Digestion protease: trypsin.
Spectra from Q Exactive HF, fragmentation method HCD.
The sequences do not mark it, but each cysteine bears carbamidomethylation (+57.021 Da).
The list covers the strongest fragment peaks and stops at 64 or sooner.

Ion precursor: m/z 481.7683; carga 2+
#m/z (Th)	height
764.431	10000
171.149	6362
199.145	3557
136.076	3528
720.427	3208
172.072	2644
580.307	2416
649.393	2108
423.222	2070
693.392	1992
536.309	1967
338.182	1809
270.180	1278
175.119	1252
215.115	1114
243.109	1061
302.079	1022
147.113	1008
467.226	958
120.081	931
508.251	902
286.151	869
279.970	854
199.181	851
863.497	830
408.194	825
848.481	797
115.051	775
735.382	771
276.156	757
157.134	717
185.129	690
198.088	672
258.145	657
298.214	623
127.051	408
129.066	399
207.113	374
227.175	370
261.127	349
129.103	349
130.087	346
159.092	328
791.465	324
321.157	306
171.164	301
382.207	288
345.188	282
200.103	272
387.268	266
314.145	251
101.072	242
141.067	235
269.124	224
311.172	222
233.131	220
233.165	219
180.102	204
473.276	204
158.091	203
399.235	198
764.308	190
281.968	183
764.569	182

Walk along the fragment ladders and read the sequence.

For the precursor at m/z 481.7683 in charge state 2+, the neutral mass is 961.522 Da.

Beginning at water plus a proton (19.018), read the y ions from the C-terminus:
y1 147.113: +128.095 = K
y2 276.156: +129.043 = E
y3 423.222: +147.066 = F
y4 536.309: +113.087 = L/I
y5 649.393: +113.084 = L/I
y6 720.427: +71.034 = A
y7 791.465: +71.038 = A
y8 848.481: +57.016 = G
Interval from the last y ion to the full peptide (MH+): 114.05 = maybe N, or G + G

Series: b; read from: N-terminus; start: a proton (1.007):
b? 115.051: +114.044 = maybe N, or G + G
b? 172.072: +57.021 = G
b? 243.109: +71.037 = A
b? 314.145: +71.036 = A

What the steps support is [114.044 Da]GAALLFEK; they leave the rest open. Each L may be isoleucine.

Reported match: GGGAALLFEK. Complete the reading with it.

- GG: calculated 114.043, observed 114.044
The whole peptide comes to 961.523 Da, against 961.522 measured.

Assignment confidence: near certain, 99%
Peaks accounted for: b2 at 115.051, immonium F at 120.081, y1-H2O at 129.103, y1-NH3 at 130.087, y1 at 147.113, b3 at 172.072, int(GAA) at 200.103, a4 at 215.115, b4 at 243.109, y2-H2O at 258.145, y2 at 276.156, a5 at 286.151, int(ALL) at 298.214, b5 at 314.145, y3 at 423.222, y4 at 536.309, y5 at 649.393, y6 at 720.427, y7 at 791.465, y8 at 848.481
Apparently also in the isolation window: VVALIEYR/2 at m/z 481.79, with y1 at 175.119, b2 at 199.145, b3 at 270.180, y2 at 338.182, y3 at 467.226, y4 at 580.307, y5 at 693.392, y6 at 764.431, y7 at 863.497